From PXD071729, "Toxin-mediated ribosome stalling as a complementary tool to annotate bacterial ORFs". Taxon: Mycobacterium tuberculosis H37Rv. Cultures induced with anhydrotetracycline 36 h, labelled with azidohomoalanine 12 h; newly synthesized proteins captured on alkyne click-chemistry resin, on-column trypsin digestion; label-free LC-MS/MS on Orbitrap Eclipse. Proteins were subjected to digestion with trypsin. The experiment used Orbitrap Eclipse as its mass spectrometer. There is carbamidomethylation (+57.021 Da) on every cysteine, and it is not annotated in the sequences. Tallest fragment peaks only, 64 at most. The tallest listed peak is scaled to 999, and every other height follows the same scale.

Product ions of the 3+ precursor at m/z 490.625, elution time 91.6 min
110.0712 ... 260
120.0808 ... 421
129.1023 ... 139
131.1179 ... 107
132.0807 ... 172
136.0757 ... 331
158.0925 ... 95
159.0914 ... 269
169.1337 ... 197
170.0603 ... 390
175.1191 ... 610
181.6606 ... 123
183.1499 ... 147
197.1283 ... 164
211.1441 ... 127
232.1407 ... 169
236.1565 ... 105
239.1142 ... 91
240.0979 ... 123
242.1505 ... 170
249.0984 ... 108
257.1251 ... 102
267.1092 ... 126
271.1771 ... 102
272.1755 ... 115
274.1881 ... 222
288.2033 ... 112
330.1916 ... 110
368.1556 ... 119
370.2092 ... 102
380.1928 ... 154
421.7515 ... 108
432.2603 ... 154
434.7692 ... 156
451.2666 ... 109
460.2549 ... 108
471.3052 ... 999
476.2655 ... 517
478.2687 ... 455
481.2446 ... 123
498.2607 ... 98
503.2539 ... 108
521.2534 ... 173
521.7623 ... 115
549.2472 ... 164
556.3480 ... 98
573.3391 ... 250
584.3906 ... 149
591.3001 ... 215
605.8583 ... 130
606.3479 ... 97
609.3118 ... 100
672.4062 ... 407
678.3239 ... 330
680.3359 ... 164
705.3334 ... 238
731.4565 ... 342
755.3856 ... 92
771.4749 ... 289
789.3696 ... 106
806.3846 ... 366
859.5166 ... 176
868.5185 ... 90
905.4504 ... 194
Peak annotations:
m/z 120.0808: immonium F
m/z 158.0925: y(1)-17
m/z 175.1191: y(1)
m/z 236.1565: y(4)^2
m/z 242.1505: b(2)
m/z 257.1251: int QGA
m/z 370.2092: b(3)
m/z 421.7515: y(7)-17^2
m/z 460.2549: int ALQF
m/z 471.3052: y(4)
m/z 481.2446: b(5)-17
m/z 584.3906: y(5)
m/z 606.3479: y(11)-17^2
m/z 731.4565: y(6)
m/z 859.5166: y(7)
What it could be:
- IQQGALQFIPAKR | 99%
Mods: none; Matched intensity: 29%; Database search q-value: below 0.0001; From protein: 3-oxoacyl-[acyl-carrier-protein] reductase MabA (mabA, P9WGT3); Organism: Mycobacterium tuberculosis
Looks chimeric with: WIEHVTNDGMLR, charge 3, m/z 490.91; its peaks: y(2) 288.2033, y(4) 476.2655, y(6) 705.3334, y(7) 806.3846, y(8) 905.4504